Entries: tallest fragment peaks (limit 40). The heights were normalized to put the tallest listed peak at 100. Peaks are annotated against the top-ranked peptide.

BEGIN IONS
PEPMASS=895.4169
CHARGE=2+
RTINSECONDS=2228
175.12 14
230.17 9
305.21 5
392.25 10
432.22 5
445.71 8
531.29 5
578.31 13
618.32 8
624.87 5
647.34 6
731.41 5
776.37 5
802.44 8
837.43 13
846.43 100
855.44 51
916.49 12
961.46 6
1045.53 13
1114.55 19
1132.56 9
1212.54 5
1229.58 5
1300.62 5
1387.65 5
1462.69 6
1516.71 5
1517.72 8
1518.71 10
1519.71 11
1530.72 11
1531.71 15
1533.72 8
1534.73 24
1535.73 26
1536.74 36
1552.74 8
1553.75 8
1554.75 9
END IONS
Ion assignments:
y1 175.12
y3 432.22
y4 531.29
y5 618.32
y6 731.41
y7 802.44
y8 916.49
y9 1045.53
b1 392.25
b3 578.31
y10-H3PO4 1114.55
y11-H3PO4 1229.58
y12-H3PO4 1300.62
b4-H3PO4 647.34
b5-H3PO4 776.37
b7-H3PO4 961.46
prec-H3PO4++ 846.43
cleaved tag 305.21
Leading candidate: [TMTpro]-SADS[Phospho]ENALSVQER
Confidence: very strong, 99%
Chemical formula: C63[13C]7H118N19[15N]2O31P | Calculated mass: 1788.8216 Da | Bond coverage: 10 of 12 | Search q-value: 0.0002 | From protein: Mitogen-activated protein kinase kinase kinase 3 (MAP3K3, Q99759) | Measured neutral mass: 1788.819 Da | Order not fixed by the main ion series: A2-D3, Q11-E12

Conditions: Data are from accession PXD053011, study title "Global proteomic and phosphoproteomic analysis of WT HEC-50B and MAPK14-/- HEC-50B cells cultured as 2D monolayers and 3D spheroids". The sample is from Homo sapiens. Conditions of this sample: strain: HEC-50B; material: cells; time: 12 days culture; extract: phosphopeptides (Fe-NTA enrichment); mixed conditions: wild type and MAPK14 knockout, 2D monolayer and 3D spheroid; fraction: 3. The digest was prepared with trypsin. Acquisition: HCD on Orbitrap Exploris 480.